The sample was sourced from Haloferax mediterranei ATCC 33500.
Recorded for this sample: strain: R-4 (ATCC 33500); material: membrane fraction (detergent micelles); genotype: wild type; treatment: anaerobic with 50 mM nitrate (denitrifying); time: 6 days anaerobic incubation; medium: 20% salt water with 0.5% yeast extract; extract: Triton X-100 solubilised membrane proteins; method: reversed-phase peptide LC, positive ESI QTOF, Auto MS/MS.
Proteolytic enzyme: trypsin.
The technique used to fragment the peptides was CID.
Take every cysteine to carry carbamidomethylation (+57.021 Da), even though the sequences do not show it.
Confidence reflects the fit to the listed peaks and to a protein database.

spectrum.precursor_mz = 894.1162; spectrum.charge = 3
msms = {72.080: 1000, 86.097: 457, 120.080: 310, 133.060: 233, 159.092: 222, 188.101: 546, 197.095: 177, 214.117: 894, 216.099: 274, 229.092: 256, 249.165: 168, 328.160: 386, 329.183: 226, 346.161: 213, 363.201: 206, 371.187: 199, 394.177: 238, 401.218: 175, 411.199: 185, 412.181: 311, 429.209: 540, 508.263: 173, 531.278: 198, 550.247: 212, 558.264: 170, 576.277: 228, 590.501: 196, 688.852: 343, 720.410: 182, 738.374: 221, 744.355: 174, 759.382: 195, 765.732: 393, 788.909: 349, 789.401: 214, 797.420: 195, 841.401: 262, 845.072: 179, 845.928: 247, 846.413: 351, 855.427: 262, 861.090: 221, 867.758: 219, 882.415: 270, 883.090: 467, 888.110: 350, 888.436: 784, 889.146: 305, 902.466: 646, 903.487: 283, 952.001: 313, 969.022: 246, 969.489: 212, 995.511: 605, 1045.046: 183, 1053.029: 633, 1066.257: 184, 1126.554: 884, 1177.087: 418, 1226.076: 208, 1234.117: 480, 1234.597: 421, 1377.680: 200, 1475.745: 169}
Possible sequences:
1. VNNTFDSVLNTVWEDNLKEVSTR: almost certain
Modifications: none; Molecular formula: C116H182N32O41; Matched intensity: 64%; Species: Haloferax mediterranei; Observed mass: 2679.327 Da; Residues whose order the peaks leave open: W13-E14, D15-V20, S21-R23
Peak identities: 72.080 imm. V | 86.097 imm. L/I | 120.080 imm. F | 159.092 imm. W | 188.101 internal-NT-CO | 197.095 b(2)-NH3 | 214.117 b(2) | 216.099 internal-NT | 229.092 internal-NN | 328.160 b(3) | 329.183 internal-LNT | 363.201 y(3) | 411.199 b(4)-H2O | 412.181 b(4)-NH3 | 429.209 b(4) | 531.278 y(9)^2+ | 558.264 b(5)-H2O | 576.277 b(5) | 688.852 y(11)^2+ | 738.374 y(12)^2+ | 788.909 y(13)^2+ | 845.928 y(14)^2+ | 861.090 y(22)^3+ | 888.110 precursor-H2O^3+ | 888.436 precursor-NH3^3+ | 902.466 y(15)^2+ | 952.001 y(16)^2+ | 995.511 y(17)^2+ | 1053.029 y(18)^2+ | 1126.554 y(19)^2+ | 1177.087 y(20)^2+ | 1234.117 y(21)^2+ | 1475.745 y(12)